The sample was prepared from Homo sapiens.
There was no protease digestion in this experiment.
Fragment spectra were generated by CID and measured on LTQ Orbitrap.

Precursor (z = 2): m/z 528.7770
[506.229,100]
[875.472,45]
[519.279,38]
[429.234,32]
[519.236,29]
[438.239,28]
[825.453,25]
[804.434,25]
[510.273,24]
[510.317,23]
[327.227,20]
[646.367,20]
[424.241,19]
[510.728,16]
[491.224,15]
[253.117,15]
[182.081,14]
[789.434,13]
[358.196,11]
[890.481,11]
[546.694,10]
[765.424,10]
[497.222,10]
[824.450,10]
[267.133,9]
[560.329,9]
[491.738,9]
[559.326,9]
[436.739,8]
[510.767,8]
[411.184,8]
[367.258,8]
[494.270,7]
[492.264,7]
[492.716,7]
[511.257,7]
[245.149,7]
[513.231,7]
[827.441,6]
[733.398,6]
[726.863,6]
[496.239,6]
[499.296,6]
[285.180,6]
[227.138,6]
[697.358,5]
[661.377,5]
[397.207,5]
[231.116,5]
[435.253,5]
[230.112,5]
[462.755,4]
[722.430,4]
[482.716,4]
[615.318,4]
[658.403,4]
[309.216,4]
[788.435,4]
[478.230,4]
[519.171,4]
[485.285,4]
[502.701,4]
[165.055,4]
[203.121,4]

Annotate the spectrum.
  182.081 y1 +Y
  253.117 y2 +A
  411.184 y4 +SA
  827.441 y7 +RLF
  230.112 b2 +TQ
  499.296 b4 +RL
  646.367 b5 +F
  733.398 b6 +S
  804.434 b7 +A
  875.472 b8 +A
  438.239 b8++
  358.196 b6-H2O++
  429.234 b8-H2O++

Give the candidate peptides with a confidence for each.
TQRLFSAAY [confident, 99%]
Probably mixed in: VMKSLTQTF, 2+, precursor 527.78. Ions: b2 231.116, y2 267.133, y4 496.239, b5 559.326, b7 788.435, y7 824.450